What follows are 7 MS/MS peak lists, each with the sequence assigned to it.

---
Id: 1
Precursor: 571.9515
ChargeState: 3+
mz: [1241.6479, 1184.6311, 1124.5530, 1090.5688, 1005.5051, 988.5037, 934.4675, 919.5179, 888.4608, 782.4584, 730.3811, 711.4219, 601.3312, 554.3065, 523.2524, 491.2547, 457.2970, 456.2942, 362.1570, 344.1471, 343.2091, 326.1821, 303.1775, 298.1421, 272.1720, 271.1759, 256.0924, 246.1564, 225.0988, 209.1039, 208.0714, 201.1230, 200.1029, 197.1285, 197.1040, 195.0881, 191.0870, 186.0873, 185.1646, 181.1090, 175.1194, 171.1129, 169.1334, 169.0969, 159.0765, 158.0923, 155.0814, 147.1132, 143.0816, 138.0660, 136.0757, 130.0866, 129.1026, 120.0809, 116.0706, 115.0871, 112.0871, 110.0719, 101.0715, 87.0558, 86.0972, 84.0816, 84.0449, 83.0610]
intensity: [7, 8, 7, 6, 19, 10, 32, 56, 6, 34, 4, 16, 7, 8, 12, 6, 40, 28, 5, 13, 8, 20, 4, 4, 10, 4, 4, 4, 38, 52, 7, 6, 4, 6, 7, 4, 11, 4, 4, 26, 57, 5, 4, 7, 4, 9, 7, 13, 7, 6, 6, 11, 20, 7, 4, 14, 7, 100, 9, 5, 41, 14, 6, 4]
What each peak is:
imm. Q-NH3: 84.04
imm. K-NH3: 84.08
imm. L/I: 86.10
imm. N: 87.06
imm. Q: 101.07
imm. R-NH3: 112.09
a2: 115.09
b2: 143.08
y1-NH3: 158.09
y1: 175.12
y8: 988.50
y10: 1184.63
y11: 1241.65
ID: AANDTGPVDDQDKLVR (0.90)
Calculated mass: 1712.8329 Da; Matched intensity: 21%; Bond coverage: 5 of 15; Stretches of unproven order: N3-T5, P7-V8, D9-V15

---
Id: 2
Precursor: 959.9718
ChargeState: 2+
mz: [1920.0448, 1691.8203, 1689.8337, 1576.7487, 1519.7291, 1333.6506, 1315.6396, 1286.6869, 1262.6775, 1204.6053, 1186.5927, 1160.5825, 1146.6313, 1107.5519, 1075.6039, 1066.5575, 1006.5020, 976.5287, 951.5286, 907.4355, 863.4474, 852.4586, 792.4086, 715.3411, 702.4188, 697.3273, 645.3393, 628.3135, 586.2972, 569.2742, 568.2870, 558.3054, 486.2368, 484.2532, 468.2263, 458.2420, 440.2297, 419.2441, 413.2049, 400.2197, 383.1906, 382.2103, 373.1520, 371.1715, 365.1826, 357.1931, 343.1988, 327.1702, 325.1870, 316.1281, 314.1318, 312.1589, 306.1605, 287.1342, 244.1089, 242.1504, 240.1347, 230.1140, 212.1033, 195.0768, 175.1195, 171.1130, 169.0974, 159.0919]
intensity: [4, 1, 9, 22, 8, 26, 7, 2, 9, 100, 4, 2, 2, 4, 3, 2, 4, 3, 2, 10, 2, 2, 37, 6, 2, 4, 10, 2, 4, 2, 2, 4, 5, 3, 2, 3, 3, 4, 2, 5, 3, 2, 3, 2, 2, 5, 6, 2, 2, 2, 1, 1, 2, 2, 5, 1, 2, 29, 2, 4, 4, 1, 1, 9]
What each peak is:
imm. W: 159.09
int(LG): 171.11
y1: 175.12
b2-H2O: 212.10
b2: 230.11
int(QL): 242.15
int(GW): 244.11
y2: 306.16
int(WE): 316.13
b3-H2O: 325.19
b3: 343.20
int(LGW): 357.19
int(GWE): 373.15
b4-H2O: 382.21
b4-NH3: 383.19
b4: 400.22
int(PTVD): 413.20
y3: 419.24
int(LGWE): 486.24
a5: 558.31
b5-H2O: 568.29
b5-NH3: 569.27
b5: 586.30
y5-NH3: 628.31
y5: 645.34
b6-H2O: 697.33
b6: 715.34
y6: 792.41
y7: 907.44
y8: 1006.50
y9: 1107.55
y10-H2O: 1186.59
y10: 1204.61
y11-H2O: 1315.64
y11: 1333.65
y12: 1519.73
y13: 1576.75
y14: 1689.83
ID: TQLGWEPTVDFPELMR (0.99)
Calculated mass: 1917.9295 Da; Matched intensity: 85%; Bond coverage: 13 of 15; Stretches of unproven order: T1-Q2, P12-E13

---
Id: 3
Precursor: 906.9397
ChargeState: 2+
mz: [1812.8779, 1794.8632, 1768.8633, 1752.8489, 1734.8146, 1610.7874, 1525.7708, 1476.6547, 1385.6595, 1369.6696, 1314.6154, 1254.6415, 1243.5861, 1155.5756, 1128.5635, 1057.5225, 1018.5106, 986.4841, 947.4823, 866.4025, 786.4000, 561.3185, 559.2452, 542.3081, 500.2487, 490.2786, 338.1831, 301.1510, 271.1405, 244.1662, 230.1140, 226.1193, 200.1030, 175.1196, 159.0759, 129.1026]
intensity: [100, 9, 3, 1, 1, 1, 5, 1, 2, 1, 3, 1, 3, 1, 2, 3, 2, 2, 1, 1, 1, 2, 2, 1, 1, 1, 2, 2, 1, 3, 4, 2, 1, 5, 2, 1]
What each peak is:
y1: 175.12
b5: 559.25
y4: 561.32
b8: 866.40
y7: 947.48
y8: 1018.51
y9: 1155.58
y10: 1254.64
y11: 1369.67
y12: 1525.77
p: 1812.88
ID: ATDRDVHAWAESWLR (0.90)
Calculated mass: 1811.8703 Da; Matched intensity: 69%; Bond coverage: 8 of 14; Stretches of unproven order: A1-D3, W9-E11, S12-L14

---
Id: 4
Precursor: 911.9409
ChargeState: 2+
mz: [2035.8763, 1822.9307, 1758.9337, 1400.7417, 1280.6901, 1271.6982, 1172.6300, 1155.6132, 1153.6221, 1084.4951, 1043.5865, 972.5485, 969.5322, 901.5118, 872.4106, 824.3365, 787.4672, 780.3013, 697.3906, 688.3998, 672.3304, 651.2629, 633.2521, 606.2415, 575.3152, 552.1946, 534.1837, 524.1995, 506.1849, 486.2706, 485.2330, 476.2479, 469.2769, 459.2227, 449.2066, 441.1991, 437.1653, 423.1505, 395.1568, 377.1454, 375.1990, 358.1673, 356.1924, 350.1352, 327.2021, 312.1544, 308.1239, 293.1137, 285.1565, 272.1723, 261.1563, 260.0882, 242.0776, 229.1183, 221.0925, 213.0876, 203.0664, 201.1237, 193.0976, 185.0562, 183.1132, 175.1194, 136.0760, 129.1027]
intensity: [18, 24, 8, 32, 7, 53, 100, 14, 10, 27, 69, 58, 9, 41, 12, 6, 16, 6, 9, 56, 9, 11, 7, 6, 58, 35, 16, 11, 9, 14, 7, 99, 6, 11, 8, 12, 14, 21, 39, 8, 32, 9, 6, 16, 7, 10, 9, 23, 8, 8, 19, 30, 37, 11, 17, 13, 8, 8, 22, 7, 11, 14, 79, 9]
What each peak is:
y1-H2O: 129.10
imm. Y: 136.08
int(VT-H2O): 183.11
b2-H2O: 185.06
int(GY-CO): 193.10
int(VT): 201.12
b2: 203.07
int(GY): 221.09
int(EV): 229.12
b3-H2O: 242.08
b3: 260.09
y3: 261.16
int(ANV): 285.16
int(YE): 293.11
int(SGY): 308.12
int(NVL): 327.20
int(GYE): 350.14
int(AANV): 356.19
y4: 375.20
a4: 395.16
b4: 423.15
int(SGYE): 437.17
int(GYEV): 449.21
y5-NH3: 459.22
y5: 476.25
a5: 524.20
b5-H2O: 534.18
b5: 552.19
y6: 575.32
b6-H2O: 633.25
b6: 651.26
y7: 688.40
b7: 780.30
y8: 787.47
y9: 901.51
y10: 972.55
y11: 1043.59
y12: 1172.63
y13: 1271.70
y14: 1400.74
ID: DSGYEVEAANVLVTNGGK (0.99)
Calculated mass: 1821.8745 Da; Matched intensity: 81%; Bond coverage: 14 of 17; Stretches of unproven order: D1-S2, G16-K18

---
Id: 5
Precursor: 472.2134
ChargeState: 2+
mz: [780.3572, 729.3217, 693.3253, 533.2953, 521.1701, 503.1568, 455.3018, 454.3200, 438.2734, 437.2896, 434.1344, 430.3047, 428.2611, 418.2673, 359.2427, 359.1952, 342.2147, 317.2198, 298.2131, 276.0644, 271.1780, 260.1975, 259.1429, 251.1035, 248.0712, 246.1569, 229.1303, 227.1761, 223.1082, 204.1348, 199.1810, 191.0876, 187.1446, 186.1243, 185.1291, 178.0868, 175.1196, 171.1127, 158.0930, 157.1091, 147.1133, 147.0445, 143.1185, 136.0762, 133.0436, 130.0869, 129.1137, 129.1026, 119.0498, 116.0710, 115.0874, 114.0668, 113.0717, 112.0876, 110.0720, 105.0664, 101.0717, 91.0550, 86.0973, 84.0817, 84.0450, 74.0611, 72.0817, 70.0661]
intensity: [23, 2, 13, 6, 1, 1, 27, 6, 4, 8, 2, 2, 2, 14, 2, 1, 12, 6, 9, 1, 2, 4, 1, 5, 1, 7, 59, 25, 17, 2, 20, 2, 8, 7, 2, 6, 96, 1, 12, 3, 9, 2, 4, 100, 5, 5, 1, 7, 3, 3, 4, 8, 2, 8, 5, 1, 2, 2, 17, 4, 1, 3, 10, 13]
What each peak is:
imm. T: 74.06
imm. K-NH3: 84.08
imm. L/I: 86.10
y1-H2O: 129.10
y1-NH3: 130.09
imm. C(cam): 133.04
imm. Y: 136.08
y1: 147.11
a2: 223.11
b2: 251.10
y2: 260.20
y3: 317.22
y4: 418.27
int(C[+57.0215]DTG): 434.13
y5: 533.30
y6: 693.33
y7: 780.36
ID: YSC[+57.0215]DTGLK (0.99)
Calculated mass: 942.4117 Da; Matched intensity: 37%; Bond coverage: 7 of 7; Stretches of unproven order: none

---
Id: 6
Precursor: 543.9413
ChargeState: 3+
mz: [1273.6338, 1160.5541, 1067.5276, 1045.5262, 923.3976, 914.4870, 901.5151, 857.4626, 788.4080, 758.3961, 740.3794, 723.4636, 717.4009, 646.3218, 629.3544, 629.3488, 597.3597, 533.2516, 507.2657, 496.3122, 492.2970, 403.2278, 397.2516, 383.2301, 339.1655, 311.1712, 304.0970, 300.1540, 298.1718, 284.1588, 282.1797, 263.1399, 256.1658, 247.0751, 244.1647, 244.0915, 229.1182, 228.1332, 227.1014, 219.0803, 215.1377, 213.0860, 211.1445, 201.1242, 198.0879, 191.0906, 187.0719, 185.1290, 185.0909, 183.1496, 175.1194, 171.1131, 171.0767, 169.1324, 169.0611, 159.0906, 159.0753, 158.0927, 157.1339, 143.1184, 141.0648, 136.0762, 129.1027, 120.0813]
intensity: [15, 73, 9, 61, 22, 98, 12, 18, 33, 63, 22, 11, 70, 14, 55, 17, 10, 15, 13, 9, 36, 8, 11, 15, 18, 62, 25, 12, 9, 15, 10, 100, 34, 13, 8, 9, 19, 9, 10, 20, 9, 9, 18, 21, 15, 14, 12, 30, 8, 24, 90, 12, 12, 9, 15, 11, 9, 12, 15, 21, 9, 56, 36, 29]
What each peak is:
imm. F: 120.08
int(GL-CO): 143.12
y1-NH3: 158.09
a2: 159.08
b2-H2O: 169.06
int(GL): 171.11
y1: 175.12
b2: 187.07
int(ID-CO): 201.12
int(DM-CO): 219.08
int(GGL): 228.13
int(ID): 229.12
b3: 244.09
int(DM): 247.08
int(DMG): 304.10
b4-H2O: 339.17
y4: 492.30
y5: 629.35
y6-H2O: 740.38
y6: 758.40
y7: 857.46
y8: 914.49
y9: 1045.53
y10: 1160.55
y11: 1273.63
ID: EGGLIDMGVEHGFIR (0.99)
Calculated mass: 1628.7981 Da; Matched intensity: 49%; Bond coverage: 11 of 14; Stretches of unproven order: E1-G2, G12-I14

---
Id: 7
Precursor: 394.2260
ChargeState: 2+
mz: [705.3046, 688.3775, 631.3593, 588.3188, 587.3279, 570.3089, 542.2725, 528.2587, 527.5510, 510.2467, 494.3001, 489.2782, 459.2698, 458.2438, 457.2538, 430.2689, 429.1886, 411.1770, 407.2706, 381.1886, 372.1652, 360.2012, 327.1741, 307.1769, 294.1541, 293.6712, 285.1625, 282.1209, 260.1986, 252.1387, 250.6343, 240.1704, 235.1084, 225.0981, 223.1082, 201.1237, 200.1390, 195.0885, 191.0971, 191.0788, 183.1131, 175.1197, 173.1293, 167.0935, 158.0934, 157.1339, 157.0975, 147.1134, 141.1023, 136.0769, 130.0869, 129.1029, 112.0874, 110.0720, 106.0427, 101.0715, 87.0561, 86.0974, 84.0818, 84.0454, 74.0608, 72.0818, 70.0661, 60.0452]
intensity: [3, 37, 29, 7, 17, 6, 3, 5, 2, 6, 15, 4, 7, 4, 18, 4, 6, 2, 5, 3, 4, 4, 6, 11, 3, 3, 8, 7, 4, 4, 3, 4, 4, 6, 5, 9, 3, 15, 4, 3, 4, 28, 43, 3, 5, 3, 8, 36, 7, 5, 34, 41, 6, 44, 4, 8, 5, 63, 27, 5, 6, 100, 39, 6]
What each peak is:
imm. S: 60.05
imm. V: 72.08
imm. K-NH3: 84.08
imm. L/I: 86.10
imm. H: 110.07
a2: 129.10
y1-NH3: 130.09
y1: 147.11
b2: 157.10
int(GH-CO): 167.09
b4 2+: 191.10
int(GH): 195.09
int(HS): 225.10
int(SF): 235.11
y2: 260.20
int(GHS): 282.12
b3: 294.15
y5-H2O 2+: 307.18
int(HSF): 372.17
b4: 381.19
y3: 407.27
int(GHSF): 429.19
y4: 494.30
b5-H2O: 510.25
b5: 528.26
y5: 631.36
y6: 688.38
ID: VGHSFIK (0.99)
Calculated mass: 786.4388 Da; Matched intensity: 64%; Bond coverage: 6 of 6; Stretches of unproven order: none

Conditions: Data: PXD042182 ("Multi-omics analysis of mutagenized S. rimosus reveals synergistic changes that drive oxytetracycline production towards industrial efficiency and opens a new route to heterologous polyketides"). The sample is from Streptomyces rimosus subsp. rimosus. Cleaved with trypsin. Spectra from Q Exactive HF. The software merged each recognised isotope cluster into one peak at charge 1.